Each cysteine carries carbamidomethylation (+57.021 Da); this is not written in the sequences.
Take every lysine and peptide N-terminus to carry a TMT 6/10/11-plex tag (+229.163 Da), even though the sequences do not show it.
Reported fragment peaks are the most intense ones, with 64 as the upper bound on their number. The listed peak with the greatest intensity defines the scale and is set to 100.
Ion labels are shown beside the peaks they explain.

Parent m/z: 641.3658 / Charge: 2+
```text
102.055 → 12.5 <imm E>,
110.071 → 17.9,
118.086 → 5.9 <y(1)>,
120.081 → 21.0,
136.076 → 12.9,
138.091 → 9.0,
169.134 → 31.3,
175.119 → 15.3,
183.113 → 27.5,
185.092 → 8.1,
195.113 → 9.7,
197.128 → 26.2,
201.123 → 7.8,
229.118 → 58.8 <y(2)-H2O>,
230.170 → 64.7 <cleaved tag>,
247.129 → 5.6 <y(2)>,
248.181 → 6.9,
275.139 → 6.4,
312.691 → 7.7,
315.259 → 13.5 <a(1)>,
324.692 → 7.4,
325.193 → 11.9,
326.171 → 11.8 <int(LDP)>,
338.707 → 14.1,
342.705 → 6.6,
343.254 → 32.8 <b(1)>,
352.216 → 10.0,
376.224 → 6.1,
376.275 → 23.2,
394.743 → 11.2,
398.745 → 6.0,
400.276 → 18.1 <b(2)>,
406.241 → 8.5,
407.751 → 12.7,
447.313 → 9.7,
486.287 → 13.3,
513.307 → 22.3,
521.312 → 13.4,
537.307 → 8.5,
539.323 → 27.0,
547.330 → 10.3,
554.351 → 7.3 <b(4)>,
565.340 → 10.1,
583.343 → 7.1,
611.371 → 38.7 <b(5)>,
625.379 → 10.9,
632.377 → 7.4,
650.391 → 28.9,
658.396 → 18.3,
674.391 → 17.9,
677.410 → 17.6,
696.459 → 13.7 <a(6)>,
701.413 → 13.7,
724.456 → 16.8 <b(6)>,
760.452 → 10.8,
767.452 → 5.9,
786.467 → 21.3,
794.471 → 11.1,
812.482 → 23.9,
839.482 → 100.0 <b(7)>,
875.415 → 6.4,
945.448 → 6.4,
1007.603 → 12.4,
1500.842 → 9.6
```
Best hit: LGPGGLDPVEV - 99%
Precursor mass error: -0.7 ppm | Explained intensity: 37% | Bonds covered: 8 of 10 | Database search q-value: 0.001 | Precursor neutral mass: 1280.717 Da | Cleavage: one end was not made by the enzyme | Residues the ladder does not order: P3-G4, P8-V9

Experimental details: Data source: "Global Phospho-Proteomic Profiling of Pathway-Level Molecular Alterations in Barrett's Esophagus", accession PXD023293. Organism of origin: Homo sapiens. Sample details: material: esophageal biopsy; multiplexed: Barrett's esophagus, paired adjacent normal and non-Barrett's control biopsies. Cleaved with trypsin. MS/MS acquired on Q Exactive HF-X. These are deconvoluted peaks, so an ion of higher charge, the precursor included, can appear at its 1+ m/z.